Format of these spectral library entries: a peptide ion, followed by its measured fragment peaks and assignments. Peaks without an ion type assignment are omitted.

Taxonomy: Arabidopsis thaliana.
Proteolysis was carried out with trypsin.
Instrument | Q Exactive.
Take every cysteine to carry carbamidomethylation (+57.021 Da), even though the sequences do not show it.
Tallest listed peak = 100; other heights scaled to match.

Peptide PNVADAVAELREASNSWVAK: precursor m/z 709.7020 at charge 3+
m/z=480.214 relInt=4 assignment=b5-NH3
m/z=497.241 relInt=4 assignment=b5
m/z=590.330 relInt=2 assignment=y5
m/z=667.347 relInt=2 assignment=b7
m/z=695.357 relInt=2 assignment=y12²⁺
m/z=703.701 relInt=7 assignment=parent-H2O³⁺
m/z=730.883 relInt=14 assignment=y13²⁺
m/z=780.414 relInt=15 assignment=y14²⁺
m/z=804.397 relInt=2 assignment=b16-NH3²⁺
m/z=812.904 relInt=7 assignment=b16²⁺
m/z=815.937 relInt=34 assignment=y15²⁺
m/z=873.448 relInt=58 assignment=y16²⁺
m/z=899.958 relInt=5 assignment=y17-H2O²⁺
m/z=908.969 relInt=100 assignment=y17²⁺
m/z=958.501 relInt=63 assignment=y18²⁺
m/z=1007.009 relInt=7 assignment=y19-NH3²⁺
m/z=1015.521 relInt=50 assignment=y19²⁺
Match confidence: secure